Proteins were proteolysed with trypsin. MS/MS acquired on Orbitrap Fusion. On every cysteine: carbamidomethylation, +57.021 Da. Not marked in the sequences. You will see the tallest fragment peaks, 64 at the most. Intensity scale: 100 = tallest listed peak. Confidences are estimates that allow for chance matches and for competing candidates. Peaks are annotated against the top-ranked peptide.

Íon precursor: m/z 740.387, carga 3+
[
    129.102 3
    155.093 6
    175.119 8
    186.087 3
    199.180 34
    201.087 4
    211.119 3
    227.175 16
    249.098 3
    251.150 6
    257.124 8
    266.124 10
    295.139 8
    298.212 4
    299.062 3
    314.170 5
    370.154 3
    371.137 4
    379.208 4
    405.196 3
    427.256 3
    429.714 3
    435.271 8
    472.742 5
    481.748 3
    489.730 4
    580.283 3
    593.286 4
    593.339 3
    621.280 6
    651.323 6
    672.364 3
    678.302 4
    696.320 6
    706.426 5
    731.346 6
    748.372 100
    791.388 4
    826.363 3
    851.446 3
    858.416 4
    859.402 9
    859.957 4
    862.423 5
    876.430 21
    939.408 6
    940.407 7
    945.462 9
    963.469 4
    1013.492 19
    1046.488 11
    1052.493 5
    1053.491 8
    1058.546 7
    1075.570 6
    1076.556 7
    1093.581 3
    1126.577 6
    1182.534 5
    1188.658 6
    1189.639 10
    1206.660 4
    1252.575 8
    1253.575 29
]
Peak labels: y1 +R at 175.119, y4 +YNQ at 580.283, y5 +A at 651.323, y6 +P at 748.372, y7 +Q at 876.430, y8 +H at 1013.492, y9 +L at 1126.577, y15(2+) at 859.957, b2 +QG at 186.087, b3 +A at 257.124, b11 at 1093.581, b12 +L at 1206.660, b13(2+) +H at 672.364, y6-NH3 at 731.346, y7-NH3 at 859.402, y15-NH3(2+) at 851.446, b4-H2O at 370.154, b4-NH3 at 371.137, b6-NH3 at 621.280, b7-NH3 at 678.302, b8-NH3 at 791.388, b9-NH3 at 862.423, b10-NH3 at 963.469, b10-H2O(2+) at 481.748, b11-H2O at 1075.570, b11-NH3 at 1076.556, b12-H2O at 1188.658, b12-NH3 at 1189.639, int LL-CO at 199.180, int LL at 227.175, int LH at 251.150, int HQ at 266.124, int LHQ at 379.208
Hits:
  QGAMLHGLATLLHQPAYNQR [0.99]
Elemental formula: C97H155N31O27S; Calculated mass: 2218.1429 Da; Cleavages seen: 10 of 19; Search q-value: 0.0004; Measured neutral mass: 2218.139 Da; Residues the ladder does not order: Q1-G2, M4-L5, H6-L11, Y17-Q19